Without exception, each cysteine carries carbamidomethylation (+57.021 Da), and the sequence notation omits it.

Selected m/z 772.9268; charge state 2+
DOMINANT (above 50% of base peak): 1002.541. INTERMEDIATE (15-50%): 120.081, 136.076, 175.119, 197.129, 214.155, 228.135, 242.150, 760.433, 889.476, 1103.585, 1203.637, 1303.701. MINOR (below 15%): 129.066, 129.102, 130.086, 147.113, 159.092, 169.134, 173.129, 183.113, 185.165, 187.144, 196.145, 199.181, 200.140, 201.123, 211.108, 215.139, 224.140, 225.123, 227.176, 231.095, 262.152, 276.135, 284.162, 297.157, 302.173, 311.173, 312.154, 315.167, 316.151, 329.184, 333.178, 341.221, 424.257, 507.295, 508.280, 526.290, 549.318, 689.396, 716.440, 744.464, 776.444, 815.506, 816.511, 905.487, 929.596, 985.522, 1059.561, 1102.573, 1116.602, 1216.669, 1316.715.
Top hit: QLSLTPEGAVFLNR
P(correct): 99%
Elemental formula: C69H113N19O21 | Calculated mass: 1543.8358 Da | Precursor error: +2.1 ppm | Explained intensity: 63% | Bond coverage: 8 of 13 | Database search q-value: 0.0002 | Neutral mass: 1543.839 Da
Ion assignments: {"F immonium": 120.081, "internal GA": 129.066, "internal LS-CO": 173.129, "y1": 175.119, "internal LS-H2O": 183.113, "internal LT-CO": 187.144, "internal LT-H2O": 197.129, "internal LN-CO": 200.140, "internal LS": 201.123, "a2": 214.155, "internal LT": 215.139, "b2-H2O": 224.140, "b2-NH3": 225.123, "internal LN": 228.135, "b2": 242.150, "internal SLT-H2O": 284.162, "internal SLT": 302.173, "b3-H2O": 311.173, "b3-NH3": 312.154, "b3": 329.184, "b4-H2O": 424.257, "b5-NH3": 526.290, "y4": 549.318, "y7": 776.444, "y8": 905.487, "y9-NH3": 985.522, "y9": 1002.541, "y10": 1103.585, "y11": 1216.669, "y12": 1303.701}

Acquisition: Protease for the digest: trypsin. Precursors were fragmented using HCD; instrument: Q Exactive HF.